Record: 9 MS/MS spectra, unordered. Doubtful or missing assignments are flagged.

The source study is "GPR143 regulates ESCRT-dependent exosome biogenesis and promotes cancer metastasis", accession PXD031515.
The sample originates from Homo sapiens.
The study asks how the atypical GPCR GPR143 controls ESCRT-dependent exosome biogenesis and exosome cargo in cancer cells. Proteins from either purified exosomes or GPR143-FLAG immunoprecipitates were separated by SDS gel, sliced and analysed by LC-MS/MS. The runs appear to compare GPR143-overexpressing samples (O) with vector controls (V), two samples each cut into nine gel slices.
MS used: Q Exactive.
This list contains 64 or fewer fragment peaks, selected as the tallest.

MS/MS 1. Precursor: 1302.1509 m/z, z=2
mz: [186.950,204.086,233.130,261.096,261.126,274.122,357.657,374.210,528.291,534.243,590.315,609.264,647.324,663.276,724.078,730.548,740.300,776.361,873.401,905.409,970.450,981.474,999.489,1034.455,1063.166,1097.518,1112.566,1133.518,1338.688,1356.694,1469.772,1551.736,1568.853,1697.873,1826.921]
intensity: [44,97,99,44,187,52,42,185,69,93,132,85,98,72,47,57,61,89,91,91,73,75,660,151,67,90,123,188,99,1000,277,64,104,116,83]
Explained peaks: 528.291 y4 | 999.489 y9 | 1112.566 y10 | 1356.694 y12 | 1469.772 y13 | 1568.853 y14 | 1697.873 y15 | 1826.921 y16 | 261.126 b2 | 374.210 b3 | 534.243 b4 | 647.324 b5 | 776.361 b6 | 905.409 b7 | 1034.455 b8 | 1133.518 b9 | 981.474 y9-H2O | 1338.688 y12-H2O | 970.450 b8-CH4SO | 1097.518 b19-H2O^2 | 233.130 a2 | 274.122 int. IC[Carbamidomethyl] | 609.264 int. PSASEH
Suggested sequence: M[Oxidation]IIC[Carbamidomethyl]LEEEVLPFIPSASEHMLK at M+1 - almost certain, 99%
Chemical formula: C116H188N26O35S3
Intensity explained: 83%
Species: Homo sapiens
Residues the ladder does not order: M1-I2, P11-F12, P14-E18, H19-K22

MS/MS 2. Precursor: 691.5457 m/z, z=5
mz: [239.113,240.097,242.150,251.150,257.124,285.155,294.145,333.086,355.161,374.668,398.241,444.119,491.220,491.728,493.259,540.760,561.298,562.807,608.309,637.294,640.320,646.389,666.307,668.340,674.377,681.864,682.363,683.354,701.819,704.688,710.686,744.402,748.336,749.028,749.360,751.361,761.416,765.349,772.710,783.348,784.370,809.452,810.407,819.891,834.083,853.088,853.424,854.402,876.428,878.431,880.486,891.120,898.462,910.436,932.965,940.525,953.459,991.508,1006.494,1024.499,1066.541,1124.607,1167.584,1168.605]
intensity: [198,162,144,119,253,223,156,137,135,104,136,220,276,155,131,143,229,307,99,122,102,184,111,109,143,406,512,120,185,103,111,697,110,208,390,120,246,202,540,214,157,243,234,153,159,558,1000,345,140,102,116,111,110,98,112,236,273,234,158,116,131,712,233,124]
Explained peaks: 561.298 y5 | 674.377 y6 | 761.416 y7 | 898.462 y8 | 493.259 y9^2 | 666.307 y12^2 | 701.819 y13^2 | 751.361 y14^2 | 819.891 y15^2 | 876.428 y16^2 | 932.965 y17^2 | 710.686 y19^3 | 749.028 y20^3 | 772.710 y21^3 | 810.407 y22^3 | 834.083 y23^3 | 853.088 y24^3 | 783.348 b7 | 953.459 b9 | 1024.499 b10 | 744.402 y7-NH3 | 637.294 b6-H2O | 765.349 b7-H2O | 878.431 b8-H2O | 1006.494 b10-H2O | 242.150 int. IGA | 355.161 int. PEQ | 749.360 y20^3 iso1 | 853.424 y24^3 iso1
Suggested sequence: EGNKPEQIGALADQHIIHVAC[Carbamidomethyl]GESHSLALSDR at M+1 - almost certain, 99%
Chemical formula: C145H234N46O50S
Intensity explained: 50%
Species: Homo sapiens
Residues the ladder does not order: E1-Q7, Q14-H15, C21-E23, A28-R32

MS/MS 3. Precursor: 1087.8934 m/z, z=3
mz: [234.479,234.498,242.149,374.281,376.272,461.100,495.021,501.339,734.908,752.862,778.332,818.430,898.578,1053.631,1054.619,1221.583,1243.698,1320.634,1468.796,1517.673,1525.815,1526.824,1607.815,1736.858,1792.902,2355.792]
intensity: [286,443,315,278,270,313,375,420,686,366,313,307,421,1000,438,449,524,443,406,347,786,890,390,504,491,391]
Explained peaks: no ion series assigned
Suggested sequence: unknown

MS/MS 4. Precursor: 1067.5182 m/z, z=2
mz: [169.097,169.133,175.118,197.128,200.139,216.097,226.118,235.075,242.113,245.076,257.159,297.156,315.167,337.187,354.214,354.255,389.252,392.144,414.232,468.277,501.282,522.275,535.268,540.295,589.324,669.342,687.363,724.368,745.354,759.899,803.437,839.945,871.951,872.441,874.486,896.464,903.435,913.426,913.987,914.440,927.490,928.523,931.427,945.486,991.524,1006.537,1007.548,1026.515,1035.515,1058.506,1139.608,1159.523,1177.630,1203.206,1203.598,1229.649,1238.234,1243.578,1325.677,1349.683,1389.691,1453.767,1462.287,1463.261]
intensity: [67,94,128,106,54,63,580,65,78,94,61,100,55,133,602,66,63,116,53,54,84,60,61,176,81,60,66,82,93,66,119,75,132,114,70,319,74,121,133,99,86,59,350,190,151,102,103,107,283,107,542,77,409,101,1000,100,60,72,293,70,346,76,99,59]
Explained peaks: no ion series assigned
Suggested sequence: not identified

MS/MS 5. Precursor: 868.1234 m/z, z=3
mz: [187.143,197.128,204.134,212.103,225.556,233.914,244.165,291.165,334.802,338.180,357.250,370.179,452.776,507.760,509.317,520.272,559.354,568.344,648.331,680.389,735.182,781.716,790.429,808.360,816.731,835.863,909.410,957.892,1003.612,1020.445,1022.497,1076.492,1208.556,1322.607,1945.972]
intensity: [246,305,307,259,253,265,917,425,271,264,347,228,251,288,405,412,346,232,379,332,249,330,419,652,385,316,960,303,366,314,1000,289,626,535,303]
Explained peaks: 204.134 y2 | 291.165 y3 | 520.272 y5 | 648.331 y6 | 808.360 y7 | 909.410 y8 | 1022.497 y9 | 1208.556 y11 | 1322.607 y12 | 197.128 b2 | 680.389 b6 | 1003.612 b9 | 790.429 b14^2
Suggested sequence: VPFAHKPLLLYNGELTC[Carbamidomethyl]QTQSGK at M+1 - almost certain, 99%
Chemical formula: C117H185N31O34S
Intensity explained: 49%
Species: Homo sapiens
Residues the ladder does not order: V1-P2, F3-K6, P7-L9, L10-Y11, G13-E14, T19-Q20, G22-K23

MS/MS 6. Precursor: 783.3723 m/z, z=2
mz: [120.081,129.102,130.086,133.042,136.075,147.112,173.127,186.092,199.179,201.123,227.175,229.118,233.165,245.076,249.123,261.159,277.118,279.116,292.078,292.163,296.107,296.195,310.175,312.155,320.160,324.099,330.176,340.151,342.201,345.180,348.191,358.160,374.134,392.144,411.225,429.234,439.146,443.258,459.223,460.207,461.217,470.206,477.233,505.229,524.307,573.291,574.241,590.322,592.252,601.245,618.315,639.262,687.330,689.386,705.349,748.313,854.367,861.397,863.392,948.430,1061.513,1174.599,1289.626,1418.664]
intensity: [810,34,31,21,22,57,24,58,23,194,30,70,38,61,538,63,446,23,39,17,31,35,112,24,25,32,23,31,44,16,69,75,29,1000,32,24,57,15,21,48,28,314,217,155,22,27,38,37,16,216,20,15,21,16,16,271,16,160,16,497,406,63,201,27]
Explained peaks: 147.112 y1 | 310.175 y2 | 470.206 y3 | 601.245 y4 | 748.313 y5 | 861.397 y6 | 948.430 y7 | 1061.513 y8 | 1174.599 y9 | 1289.626 y10 | 1418.664 y11 | 277.118 b2 | 392.144 b3 | 505.229 b4 | 618.315 b5 | 705.349 b6 | 129.102 y1-H2O | 130.086 y1-NH3 | 292.163 y2-H2O | 374.134 b3-H2O | 687.330 b6-H2O | 249.123 a2 | 477.233 a4 | 590.322 a5 | 173.127 int. LS-CO | 199.179 int. IL-CO | 201.123 int. LS | 227.175 int. IL | 229.118 int. DI | 233.165 int. LF-CO | 245.076 int. ED | 261.159 int. LF | 279.116 int. FM | 292.078 int. MC[Carbamidomethyl] | 296.107 int. C[Carbamidomethyl]Y-CO | 324.099 int. C[Carbamidomethyl]Y | 330.176 int. SLF-H2O | 340.151 int. EDI-H2O | 342.201 int. DIL | 348.191 int. SLF | 358.160 int. EDI | 429.234 int. DILS | 439.146 int. FMC[Carbamidomethyl] | 120.081 immonium F | 133.042 immonium C(cam) | 136.075 immonium Y
Suggested sequence: FEDILSLFMC[Carbamidomethyl]YK - almost certain, 99%
Chemical formula: C73H108N14O20S2
Intensity explained: 93%
Species: Homo sapiens
Residues the ladder does not order: none

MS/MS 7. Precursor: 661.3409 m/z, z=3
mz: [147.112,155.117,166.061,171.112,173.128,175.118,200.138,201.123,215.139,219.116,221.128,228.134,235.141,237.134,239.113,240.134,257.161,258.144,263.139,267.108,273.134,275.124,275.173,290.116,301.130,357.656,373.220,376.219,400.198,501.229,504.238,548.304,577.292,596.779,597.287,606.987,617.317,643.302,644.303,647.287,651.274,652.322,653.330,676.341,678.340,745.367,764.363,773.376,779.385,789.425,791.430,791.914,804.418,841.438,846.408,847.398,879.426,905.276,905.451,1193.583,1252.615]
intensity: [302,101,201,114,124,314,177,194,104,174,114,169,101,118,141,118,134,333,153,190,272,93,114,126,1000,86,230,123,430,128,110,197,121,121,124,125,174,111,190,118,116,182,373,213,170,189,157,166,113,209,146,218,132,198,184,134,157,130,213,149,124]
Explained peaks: 147.112 y1 | 275.173 y2 | 548.304 y5 | 905.451 y8 | 1193.583 y10 | 597.287 y10^2 | 791.914 y13^2 | 841.438 y14^2 | 606.987 y15^3 | 301.130 b2 | 400.198 b3 | 676.341 b5 | 789.425 b6 | 596.779 b9^2 | 257.161 y2-H2O | 258.144 y2-NH3 | 773.376 y7-NH3 | 652.322 b10-H2O^2 | 273.134 a2 | 173.128 int. IS-CO | 200.138 int. VQ-CO | 201.123 int. IS | 228.134 int. VQ | 235.141 int. VY-CO | 237.134 int. HV | 263.139 int. VY | 376.219 int. VYL
Suggested sequence: YHVYLIC[Carbamidomethyl]KDEISSVQK - almost certain, 99%
Chemical formula: C89H140N22O27S
Intensity explained: 53%
Species: Homo sapiens
Residues the ladder does not order: Y4-L5, C7-K8, E10-I11, S12-V14

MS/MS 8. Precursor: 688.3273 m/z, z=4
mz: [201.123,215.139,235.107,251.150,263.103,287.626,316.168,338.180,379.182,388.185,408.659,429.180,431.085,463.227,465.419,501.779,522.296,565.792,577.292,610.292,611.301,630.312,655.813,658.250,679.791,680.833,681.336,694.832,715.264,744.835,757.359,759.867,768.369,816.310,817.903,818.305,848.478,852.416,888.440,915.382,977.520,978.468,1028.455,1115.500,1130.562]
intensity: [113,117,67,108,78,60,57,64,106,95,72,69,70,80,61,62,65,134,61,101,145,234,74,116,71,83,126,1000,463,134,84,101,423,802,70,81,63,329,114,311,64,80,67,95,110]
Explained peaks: 338.180 y2 | 658.250 y4 | 715.264 y5 | 816.310 y6 | 408.659 y6^2 | 915.382 y7 | 1028.455 y8 | 1115.500 y9 | 251.150 b2 | 388.185 b6^2 | 888.440 b7 | 1130.562 b9 | 565.792 b9^2 | 630.312 b10^2 | 694.832 b11^2 | 768.369 b12^2 | 817.903 b13^2 | 757.359 b6-H2O | 379.182 b6-H2O^2 | 852.416 b14-H2O^2 | 201.123 int. SI
Suggested sequence: HLWNHSIIEEEFVSLVTGC[Carbamidomethyl]C[Carbamidomethyl]YR at M+1 - almost certain, 99%
Chemical formula: C122H181N33O36S2
Intensity explained: 71%
Species: Homo sapiens
Residues the ladder does not order: H1-L2, W3-S6, I8-E9, Y21-R22

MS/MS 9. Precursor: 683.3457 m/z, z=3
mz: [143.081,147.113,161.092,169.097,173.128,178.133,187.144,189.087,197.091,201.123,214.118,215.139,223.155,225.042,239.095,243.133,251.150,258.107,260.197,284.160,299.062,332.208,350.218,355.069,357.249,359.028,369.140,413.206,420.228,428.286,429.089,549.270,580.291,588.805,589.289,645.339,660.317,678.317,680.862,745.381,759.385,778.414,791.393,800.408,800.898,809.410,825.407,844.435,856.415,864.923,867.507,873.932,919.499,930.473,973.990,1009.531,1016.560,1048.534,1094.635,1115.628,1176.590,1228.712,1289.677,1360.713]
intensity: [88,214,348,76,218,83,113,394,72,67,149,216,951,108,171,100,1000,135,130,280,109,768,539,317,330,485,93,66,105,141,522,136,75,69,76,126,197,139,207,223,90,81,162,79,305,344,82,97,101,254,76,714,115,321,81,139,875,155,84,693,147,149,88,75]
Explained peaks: 147.113 y1 | 260.197 y2 | 420.228 y3 | 549.270 y4 | 678.317 y5 | 791.393 y6 | 919.499 y7 | 1048.534 y8 | 1176.590 y9 | 588.805 y9^2 | 1289.677 y10 | 645.339 y10^2 | 1360.713 y11 | 680.862 y11^2 | 745.381 y12^2 | 809.410 y13^2 | 873.932 y14^2 | 930.473 y15^2 | 973.990 y16^2 | 189.087 b2 | 580.291 y9-NH3^2 | 800.408 y13-H2O^2 | 800.898 y13-NH3^2 | 864.923 y14-H2O^2 | 284.160 b3-H2O | 413.206 b4-H2O | 161.092 a2
Suggested sequence: TSIEQEALQEKLEEC[Carbamidomethyl]LK - almost certain, 99%
Chemical formula: C86H146N22O33S
Intensity explained: 36%
Species: Homo sapiens
Residues the ladder does not order: none